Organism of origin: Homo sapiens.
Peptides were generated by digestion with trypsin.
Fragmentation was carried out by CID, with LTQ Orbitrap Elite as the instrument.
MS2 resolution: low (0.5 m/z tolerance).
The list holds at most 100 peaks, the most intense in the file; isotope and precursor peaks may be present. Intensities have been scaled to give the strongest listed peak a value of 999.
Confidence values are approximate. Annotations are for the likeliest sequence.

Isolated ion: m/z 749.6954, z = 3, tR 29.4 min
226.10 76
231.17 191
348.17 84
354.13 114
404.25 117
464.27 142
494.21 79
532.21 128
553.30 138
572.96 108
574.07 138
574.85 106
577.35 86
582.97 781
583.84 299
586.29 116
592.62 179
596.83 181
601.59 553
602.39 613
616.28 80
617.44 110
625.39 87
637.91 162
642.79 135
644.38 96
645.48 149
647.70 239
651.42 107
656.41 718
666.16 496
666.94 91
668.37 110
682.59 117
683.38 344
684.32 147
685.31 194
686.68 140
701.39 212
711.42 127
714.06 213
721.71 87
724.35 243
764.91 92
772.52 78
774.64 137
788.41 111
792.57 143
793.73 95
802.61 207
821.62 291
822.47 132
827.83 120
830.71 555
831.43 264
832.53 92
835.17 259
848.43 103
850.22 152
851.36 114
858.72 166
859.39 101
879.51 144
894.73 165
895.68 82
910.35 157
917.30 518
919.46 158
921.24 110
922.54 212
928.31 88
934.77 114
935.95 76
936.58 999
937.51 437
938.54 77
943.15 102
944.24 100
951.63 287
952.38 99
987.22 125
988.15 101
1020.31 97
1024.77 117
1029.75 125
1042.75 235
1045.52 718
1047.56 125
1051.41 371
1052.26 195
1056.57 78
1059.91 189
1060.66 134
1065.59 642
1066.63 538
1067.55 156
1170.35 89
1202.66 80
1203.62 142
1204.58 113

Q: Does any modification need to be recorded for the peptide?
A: Yes, it is modified: cyclised carbamidomethylation on C1.

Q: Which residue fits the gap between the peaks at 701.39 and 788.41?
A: The spacing comes out at 87.02. That corresponds to serine (S), residue mass 87.03.

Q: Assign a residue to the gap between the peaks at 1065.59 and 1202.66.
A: Taking the difference yields 137.07, in agreement with histidine (H), residue mass 137.06.

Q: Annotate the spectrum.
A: 404.25 [y4], 645.48 [y6 +IQ], 792.57 [y7 +F], 879.51 [y8 +S], 936.58 [y9 +G], 1065.59 [y10 +E], 1202.66 [y11 +H], 601.59 [y11++], 666.16 [y12++ +K], 830.71 [y15++ +LSE], 894.73 [y16++ +K], 701.39 [b6], 788.41 [b7 +S], 1045.52 [b9 +EK], 656.41 [b11++ +HE], 858.72 [b15++], 922.54 [b16++ +Q], 1051.41 [b19++ +GAE], 919.46 [y9-NH3], 683.38 [b6-H2O], 582.97 [b10-H2O++], 793.73 [y7 iso1], 937.51 [y9 iso1], 1066.63 [y10 iso1]

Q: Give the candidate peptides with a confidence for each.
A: C[Pyro-carbamidomethyl]TTNKLSEKHEGSFIQGAEK
Est. probability: 0.85
Lower-ranked matches: none found

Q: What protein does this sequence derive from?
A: Complement component C6 (C6, P13671), residues 420 to 439.